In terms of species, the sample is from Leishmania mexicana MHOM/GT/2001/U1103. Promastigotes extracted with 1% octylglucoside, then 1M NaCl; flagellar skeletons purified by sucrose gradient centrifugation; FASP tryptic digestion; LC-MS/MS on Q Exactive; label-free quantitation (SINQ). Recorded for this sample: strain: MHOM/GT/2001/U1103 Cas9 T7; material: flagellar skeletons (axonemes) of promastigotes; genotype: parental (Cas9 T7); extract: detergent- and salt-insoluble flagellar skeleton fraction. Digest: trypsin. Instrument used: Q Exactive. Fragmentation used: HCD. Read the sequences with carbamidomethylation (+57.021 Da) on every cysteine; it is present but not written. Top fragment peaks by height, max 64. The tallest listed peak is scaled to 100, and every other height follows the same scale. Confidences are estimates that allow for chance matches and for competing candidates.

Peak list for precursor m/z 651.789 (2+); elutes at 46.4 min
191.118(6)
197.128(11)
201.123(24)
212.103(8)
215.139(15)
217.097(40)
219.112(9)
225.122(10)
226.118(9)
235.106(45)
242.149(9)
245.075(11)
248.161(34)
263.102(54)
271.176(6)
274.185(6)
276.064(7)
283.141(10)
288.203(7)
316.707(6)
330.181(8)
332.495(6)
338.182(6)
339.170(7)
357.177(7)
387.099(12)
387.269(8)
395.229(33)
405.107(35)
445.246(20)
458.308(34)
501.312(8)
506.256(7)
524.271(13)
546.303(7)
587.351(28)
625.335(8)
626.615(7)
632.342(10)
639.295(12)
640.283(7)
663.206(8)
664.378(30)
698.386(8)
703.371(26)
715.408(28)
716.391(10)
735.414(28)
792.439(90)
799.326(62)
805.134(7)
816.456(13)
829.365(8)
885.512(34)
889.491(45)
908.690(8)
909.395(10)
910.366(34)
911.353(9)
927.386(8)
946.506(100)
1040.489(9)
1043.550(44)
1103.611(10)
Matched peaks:
* 248.161 = y2+
* 395.229 = y3+
* 524.271 = y4+
* 639.295 = y5+
* 799.326 = y6+
* 927.386 = y7+
* 263.102 = b2+
* 506.256 = y4-H2O+
* 910.366 = y7-NH3+
* 235.106 = a2+
* 357.177 = internal DLQ
* 387.099 = internal CDE-H2O
* 405.107 = internal CDE
Hits:
1. FDLQCDEFTK, 99%
PTMs: only the fixed ones | Theoretical neutral mass: 1301.5598 Da | From protein: Guanine nucleotide-binding protein subunit beta-like protein (LMXM_07_1080, E9ALC7) | Taxon: Leishmania mexicana | Precursor neutral mass: 1301.563 Da
Looks chimeric with: AGMPGPGAYNLVR (2+), giving y2+ 274.185, y3+ 387.269, y4+ 501.312, y5+ 664.378, y6+ 735.414, y7+ 792.439, y8+ 889.491, y9+ 946.506